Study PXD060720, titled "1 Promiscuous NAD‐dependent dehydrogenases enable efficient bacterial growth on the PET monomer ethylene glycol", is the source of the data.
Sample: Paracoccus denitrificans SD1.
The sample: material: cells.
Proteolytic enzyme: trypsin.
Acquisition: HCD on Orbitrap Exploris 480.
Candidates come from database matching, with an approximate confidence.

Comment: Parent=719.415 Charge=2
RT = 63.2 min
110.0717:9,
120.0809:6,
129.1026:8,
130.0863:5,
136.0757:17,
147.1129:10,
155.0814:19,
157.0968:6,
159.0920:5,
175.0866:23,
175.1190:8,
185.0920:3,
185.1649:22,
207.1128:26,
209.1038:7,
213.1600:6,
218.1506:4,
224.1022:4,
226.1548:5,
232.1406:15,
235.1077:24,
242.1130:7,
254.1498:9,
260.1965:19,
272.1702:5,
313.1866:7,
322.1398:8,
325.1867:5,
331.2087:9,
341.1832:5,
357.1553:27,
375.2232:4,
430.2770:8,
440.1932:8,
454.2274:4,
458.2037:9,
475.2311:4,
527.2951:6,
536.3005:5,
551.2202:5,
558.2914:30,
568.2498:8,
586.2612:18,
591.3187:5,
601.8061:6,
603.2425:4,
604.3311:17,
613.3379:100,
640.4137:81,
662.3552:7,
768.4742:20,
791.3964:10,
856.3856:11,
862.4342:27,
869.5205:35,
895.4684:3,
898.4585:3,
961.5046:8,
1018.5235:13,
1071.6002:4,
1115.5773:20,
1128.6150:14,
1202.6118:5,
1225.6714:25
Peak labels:
y1 +R 175.1190
y2 +G 232.1406
y3 +V 331.2087
y4 +V 430.2770
y6 +PI 640.4137
y7 +Q 768.4742
y8 +T 869.5205
y9 +W[Oxidation] 1071.6002
y9^2 536.3005
y10 +G 1128.6150
y11 +P 1225.6714
y11^2 613.3379
b2 +LV 213.1600
b8 895.4684
y9-18^2 527.2951
y11-18^2 604.3311
a2 185.1649
int VG-28 129.1026
int PG 155.0814
int VG 157.0968
int VPG 254.1498
int PGW[Oxidation] 357.1553
int PGW[Oxidation]T 458.2037
int PGW[Oxidation]TQ 586.2612
Imm-W 159.0920
Peptide call: LVPGW[Oxidation]TQPIVVGR
Match probability: 90%
Modified residues: oxidation on W5
Monoisotopic mass: 1436.8140 Da
Matched intensity: 56%
Bond coverage: 11 of 12
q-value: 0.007
Protein: Isocitrate dehydrogenase [NADP] (Pden_2961, A1B6A1)
Residues: 120-132
Species: Paracoccus denitrificans
Observed mass: 1436.815 Da
Order taken from the database: L1-V2